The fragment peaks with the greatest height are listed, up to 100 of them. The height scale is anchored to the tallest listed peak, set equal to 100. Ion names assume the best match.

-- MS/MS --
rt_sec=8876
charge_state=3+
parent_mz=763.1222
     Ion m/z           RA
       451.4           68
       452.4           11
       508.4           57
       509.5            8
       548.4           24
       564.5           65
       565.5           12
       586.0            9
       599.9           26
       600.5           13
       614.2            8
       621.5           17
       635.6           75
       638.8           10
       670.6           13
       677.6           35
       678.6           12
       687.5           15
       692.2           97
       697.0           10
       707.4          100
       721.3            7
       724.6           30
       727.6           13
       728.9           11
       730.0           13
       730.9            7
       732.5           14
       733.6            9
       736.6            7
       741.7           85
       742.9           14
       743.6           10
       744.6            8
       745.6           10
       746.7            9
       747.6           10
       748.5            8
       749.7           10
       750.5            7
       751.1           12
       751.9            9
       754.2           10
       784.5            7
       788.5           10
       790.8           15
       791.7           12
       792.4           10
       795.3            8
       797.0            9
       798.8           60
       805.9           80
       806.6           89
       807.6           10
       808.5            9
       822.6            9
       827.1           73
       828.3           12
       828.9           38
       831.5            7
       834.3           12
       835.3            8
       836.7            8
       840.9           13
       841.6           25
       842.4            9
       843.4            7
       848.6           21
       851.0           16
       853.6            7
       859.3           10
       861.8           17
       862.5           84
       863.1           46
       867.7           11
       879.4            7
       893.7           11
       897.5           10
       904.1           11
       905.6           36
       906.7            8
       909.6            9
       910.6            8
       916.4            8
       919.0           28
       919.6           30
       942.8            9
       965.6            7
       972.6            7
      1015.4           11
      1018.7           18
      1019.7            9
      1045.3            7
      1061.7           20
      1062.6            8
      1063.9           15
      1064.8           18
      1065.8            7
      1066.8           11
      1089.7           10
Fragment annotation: 451.4 (y(1)), 452.4 (y(1) isotope), 548.4 (b(2)), 564.5 (y(2)), 565.5 (y(2) isotope), 599.9 (b(8)^2), 614.2 (y(8)^2), 635.6 (b(9)^2), 677.6 (y(3)), 678.6 (y(3) isotope), 692.2 (b(10)^2), 741.7 (b(11)^2), 749.7 (y(11)^2), 805.9 (b(12)^2), 806.6 (y(4)), 807.6 (y(4) isotope), 853.6 (b(13)-H2O^2), 862.5 (b(13)^2), 905.6 (y(5)), 906.7 (y(5) isotope), 972.6 (b(6)-H2O), 1018.7 (y(6)), 1019.7 (y(6) isotope), 1061.7 (b(7)), 1062.6 (b(7) isotope), 1089.7 (y(7))
Call: (tmtpro)-ENIESLAHALVEIIK(tmtpro)
Reliability: almost certain
Calculated monoisotopic mass: 2286.3444 Da | Precursor mass error: +0.1 ppm | Intensity explained: 44% | Backbone bonds with an ion: 10 of 14 | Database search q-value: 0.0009 | From protein: DNA repair protein RAD50 (RAD50, Q92878) | Protein's organism: Homo sapiens | Observed mass: 2286.345 Da

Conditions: The biological material was derived from Homo sapiens. Conditions of this sample: strain: HEK293T; material: cultured cells; extract: AHA-labelled newly synthesized proteins, streptavidin enrichment. Digestion: trypsin. The mass spectrometer used was Orbitrap Fusion Lumos, with CID as the fragmentation method. Low-resolution MS/MS; allow 0.5 m/z on fragment masses.